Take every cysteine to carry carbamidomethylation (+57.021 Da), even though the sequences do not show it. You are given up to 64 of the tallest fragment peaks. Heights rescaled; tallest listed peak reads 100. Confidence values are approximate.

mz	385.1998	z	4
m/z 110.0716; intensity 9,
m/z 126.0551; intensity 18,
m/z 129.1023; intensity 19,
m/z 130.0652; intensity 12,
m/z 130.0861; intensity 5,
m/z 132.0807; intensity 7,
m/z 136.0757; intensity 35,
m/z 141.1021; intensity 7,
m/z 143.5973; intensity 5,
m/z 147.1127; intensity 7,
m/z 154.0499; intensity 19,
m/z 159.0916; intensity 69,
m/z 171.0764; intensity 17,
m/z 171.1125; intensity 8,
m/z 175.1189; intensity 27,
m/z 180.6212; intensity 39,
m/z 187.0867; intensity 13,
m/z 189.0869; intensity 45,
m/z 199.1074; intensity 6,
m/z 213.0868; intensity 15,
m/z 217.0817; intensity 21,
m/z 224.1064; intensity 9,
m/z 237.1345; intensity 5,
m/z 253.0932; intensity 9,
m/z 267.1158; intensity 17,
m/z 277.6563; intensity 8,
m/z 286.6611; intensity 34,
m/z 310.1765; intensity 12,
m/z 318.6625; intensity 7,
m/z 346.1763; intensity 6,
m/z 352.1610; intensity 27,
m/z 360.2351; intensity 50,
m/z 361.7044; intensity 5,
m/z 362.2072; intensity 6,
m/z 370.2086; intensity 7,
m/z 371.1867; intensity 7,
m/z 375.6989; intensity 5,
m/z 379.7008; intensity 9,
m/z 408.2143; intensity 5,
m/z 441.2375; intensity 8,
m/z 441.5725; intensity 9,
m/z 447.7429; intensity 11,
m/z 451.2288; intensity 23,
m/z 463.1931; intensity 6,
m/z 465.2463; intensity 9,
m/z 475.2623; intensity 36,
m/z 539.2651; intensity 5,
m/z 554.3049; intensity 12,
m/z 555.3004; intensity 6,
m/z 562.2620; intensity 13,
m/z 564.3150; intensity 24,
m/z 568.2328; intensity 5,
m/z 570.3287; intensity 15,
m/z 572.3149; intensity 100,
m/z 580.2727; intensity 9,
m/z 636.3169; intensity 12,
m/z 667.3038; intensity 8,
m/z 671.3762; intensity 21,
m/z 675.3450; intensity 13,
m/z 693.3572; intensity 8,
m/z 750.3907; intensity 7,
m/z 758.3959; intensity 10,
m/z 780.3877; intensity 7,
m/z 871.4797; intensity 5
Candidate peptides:
1. SQ[+0.9840]VDHVIWPDGKR (99%)
Mods: deamidation on Q2 | Calculated monoisotopic mass: 1536.7685 Da | Precursor mass error: +1.0 ppm | Intensity explained: 61% | Bonds covered: 10 of 12 | Observed mass: 1536.770 Da
Matched peaks: 110.0716 [immonium H] | 143.5973 [y2-NH3++] | 159.0916 [y4+++] | 175.1189 [y1] | 180.6212 [y3++] | 189.0869 [a2] | 213.0868 [int. PD] | 217.0817 [b2] | 237.1345 [int. HV] | 253.0932 [int. DH] | 277.6563 [y5-H2O++] | 286.6611 [y5++] | 352.1610 [int. VDH] | 360.2351 [y3] | 371.1867 [y6-NH3++] | 379.7008 [y6++] | 408.2143 [y10+++] | 441.2375 [y11+++] | 441.5725 [y11+++ isotope] | 451.2288 [int. VDHV] | 465.2463 [int. DHVI] | 475.2623 [y4] | 554.3049 [y9++] | 568.2328 [b5] | 572.3149 [y5] | 667.3038 [b6] | 758.3959 [y6] | 780.3877 [b7] | 871.4797 [y7]

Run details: Organism of origin: Homo sapiens. Digestion: trypsin. Fragmented using HCD.